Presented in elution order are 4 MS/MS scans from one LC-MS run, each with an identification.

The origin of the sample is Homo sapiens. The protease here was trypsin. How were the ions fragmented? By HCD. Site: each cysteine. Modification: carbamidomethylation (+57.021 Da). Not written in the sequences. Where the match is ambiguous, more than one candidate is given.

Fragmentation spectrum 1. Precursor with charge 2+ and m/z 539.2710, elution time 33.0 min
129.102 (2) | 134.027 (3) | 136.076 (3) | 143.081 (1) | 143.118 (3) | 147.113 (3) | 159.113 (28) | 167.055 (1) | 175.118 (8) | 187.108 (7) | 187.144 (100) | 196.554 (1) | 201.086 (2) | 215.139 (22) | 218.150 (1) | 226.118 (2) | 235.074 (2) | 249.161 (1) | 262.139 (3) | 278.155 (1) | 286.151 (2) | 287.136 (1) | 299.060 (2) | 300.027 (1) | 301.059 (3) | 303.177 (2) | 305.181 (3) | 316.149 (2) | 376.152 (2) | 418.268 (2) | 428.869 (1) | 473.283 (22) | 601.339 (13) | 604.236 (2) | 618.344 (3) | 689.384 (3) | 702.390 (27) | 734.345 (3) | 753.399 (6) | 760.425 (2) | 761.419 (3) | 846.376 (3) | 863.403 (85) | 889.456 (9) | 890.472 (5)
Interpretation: TLCTQ[+0.9840]GLQR
Posterior probability: 0.95
Chemical formula: C43H76N14O16S | Error: -0.9 ppm | Bond coverage: 4 of 8
Explained peaks: [(175.118, "y1"), (303.177, "y2"), (473.283, "y4"), (863.403, "y7"), (215.139, "b2"), (286.151, "y2-NH3"), (846.376, "y7-NH3"), (187.144, "a2")]

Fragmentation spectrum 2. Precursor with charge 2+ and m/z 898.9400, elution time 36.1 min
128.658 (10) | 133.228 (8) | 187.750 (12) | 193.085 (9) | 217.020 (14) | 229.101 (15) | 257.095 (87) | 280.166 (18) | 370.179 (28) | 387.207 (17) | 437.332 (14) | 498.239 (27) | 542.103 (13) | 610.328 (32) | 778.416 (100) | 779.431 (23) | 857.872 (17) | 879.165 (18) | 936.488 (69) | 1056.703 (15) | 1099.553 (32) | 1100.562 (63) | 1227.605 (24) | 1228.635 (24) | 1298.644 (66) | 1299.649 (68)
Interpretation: PCIQAQYGTPAPSPGPR
Posterior probability: 0.90
Chemical formula: C78H121N23O24S | Error: -1.2 ppm | Bond coverage: 6 of 16 | Organism: Homo sapiens
Explained peaks: [(610.328, "y6"), (778.416, "y8"), (936.488, "y10"), (1099.553, "y11"), (1227.605, "y12"), (1298.644, "y13"), (1299.649, "y13 isotope")]

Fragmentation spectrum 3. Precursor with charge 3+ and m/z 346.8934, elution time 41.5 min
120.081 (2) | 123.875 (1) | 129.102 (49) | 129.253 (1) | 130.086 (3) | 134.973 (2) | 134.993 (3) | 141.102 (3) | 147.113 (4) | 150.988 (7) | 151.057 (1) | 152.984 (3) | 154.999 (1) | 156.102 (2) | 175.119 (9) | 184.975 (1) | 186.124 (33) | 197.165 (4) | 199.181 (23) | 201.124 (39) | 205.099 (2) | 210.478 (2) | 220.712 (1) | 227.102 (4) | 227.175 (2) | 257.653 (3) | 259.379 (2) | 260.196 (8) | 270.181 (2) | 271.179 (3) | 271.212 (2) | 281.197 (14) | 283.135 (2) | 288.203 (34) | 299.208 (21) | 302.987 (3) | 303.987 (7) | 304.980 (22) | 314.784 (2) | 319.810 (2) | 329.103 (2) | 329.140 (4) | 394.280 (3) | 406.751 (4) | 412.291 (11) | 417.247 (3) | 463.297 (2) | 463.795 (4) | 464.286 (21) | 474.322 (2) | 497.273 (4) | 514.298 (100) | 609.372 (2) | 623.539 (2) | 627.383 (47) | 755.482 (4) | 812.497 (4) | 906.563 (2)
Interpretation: LLGKLPELR
Posterior probability: 0.99
Chemical formula: C48H87N13O12 | Error: -1.3 ppm | Bond coverage: 8 of 8
Explained peaks: [(175.119, "y1"), (288.203, "y2"), (417.247, "y3"), (514.298, "y4"), (257.653, "y4++"), (627.383, "y5"), (755.482, "y6"), (812.497, "y7"), (406.751, "y7++"), (463.297, "y8++"), (227.175, "b2"), (412.291, "b4"), (271.179, "y2-NH3"), (497.273, "y4-NH3"), (609.372, "y5-H2O"), (394.280, "b4-H2O"), (199.181, "a2"), (186.124, "internal GK"), (227.102, "internal PE"), (299.208, "internal LGK")]

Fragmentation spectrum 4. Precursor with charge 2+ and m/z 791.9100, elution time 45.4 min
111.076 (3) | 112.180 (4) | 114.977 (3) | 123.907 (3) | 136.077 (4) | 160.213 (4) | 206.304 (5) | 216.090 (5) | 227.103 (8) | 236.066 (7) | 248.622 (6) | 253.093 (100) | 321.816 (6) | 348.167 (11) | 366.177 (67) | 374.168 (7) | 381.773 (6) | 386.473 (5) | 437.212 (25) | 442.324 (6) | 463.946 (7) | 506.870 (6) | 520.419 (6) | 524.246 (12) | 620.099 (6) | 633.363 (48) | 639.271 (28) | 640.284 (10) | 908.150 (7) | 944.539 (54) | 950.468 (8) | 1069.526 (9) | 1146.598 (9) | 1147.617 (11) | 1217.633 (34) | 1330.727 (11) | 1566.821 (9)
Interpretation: DHLASDPLTPEFIK
Posterior probability: 0.90
Chemical formula: C72H111N17O23 | Error: +1.0 ppm | Bond coverage: 6 of 13 | Organism: Homo sapiens
Explained peaks: [(633.363, "y5"), (944.539, "y8"), (1146.598, "y10"), (1217.633, "y11"), (1330.727, "y12"), (253.093, "b2"), (366.177, "b3"), (437.212, "b4"), (524.246, "b5"), (639.271, "b6"), (950.468, "b9"), (348.167, "b3-H2O"), (227.103, "internal PE"), (374.168, "internal PEF")]